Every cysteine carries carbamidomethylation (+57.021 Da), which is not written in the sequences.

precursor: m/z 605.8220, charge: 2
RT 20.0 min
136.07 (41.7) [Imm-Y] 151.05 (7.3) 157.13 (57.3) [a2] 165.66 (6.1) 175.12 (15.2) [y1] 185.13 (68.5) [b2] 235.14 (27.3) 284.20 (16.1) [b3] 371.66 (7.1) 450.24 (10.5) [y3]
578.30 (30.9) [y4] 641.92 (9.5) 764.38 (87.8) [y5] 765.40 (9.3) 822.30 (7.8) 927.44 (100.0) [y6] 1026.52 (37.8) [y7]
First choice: ALVYWQFQR - 0.99
Share of listed intensity explained: 86%
From protein: Semaphorin-3A (Sema3a, O08665)
Species: Mus musculus

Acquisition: The material is from Mus musculus. The sample: strain: HEK293T (expression host); material: purified recombinant ADAMTSL2-Myc-6xHis protein. The peptides result from digestion with trypsin. Note that the data were acquired on Q Exactive with HCD fragmentation.